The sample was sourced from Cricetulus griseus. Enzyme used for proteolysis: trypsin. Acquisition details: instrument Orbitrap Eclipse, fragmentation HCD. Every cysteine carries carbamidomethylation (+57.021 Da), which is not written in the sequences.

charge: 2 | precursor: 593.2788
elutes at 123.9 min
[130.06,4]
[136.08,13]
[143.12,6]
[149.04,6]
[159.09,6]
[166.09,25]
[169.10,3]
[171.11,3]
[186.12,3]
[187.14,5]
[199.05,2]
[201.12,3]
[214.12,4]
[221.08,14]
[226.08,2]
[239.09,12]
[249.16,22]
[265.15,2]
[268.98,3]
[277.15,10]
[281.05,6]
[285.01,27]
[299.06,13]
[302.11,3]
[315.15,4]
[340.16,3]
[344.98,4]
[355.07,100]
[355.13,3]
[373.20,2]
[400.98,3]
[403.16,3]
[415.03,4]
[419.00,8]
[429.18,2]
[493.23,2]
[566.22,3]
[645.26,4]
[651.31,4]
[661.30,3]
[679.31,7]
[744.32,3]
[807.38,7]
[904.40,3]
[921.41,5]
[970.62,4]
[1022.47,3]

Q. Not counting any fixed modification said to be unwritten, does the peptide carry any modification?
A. Modifications to report: none.

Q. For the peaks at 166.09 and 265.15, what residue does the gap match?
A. It works out to 99.06, which fits valine (V) (residue mass 99.07).

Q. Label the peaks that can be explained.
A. 166.09 y1, 265.15 y2, 277.15 b2, 493.23 b4, 679.31 b5, 807.38 b6, 921.41 b7, 661.30 b5-H2O, 249.16 a2, 651.31 a5, 403.16 TDW internal, 136.08 imm Y, 159.09 imm W

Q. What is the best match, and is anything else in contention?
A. YITDWQNVF, probability 99%

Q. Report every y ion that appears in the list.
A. y1 and y2.

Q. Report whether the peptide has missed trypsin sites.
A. The peptide contains none.

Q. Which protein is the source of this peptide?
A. Programmed cell death protein 6 (I79_022645, G3IFX0), residues 124 to 132; the same sequence is also encoded elsewhere (other genes: 3).

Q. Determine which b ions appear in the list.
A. b2, b4, b5, b6 and b7.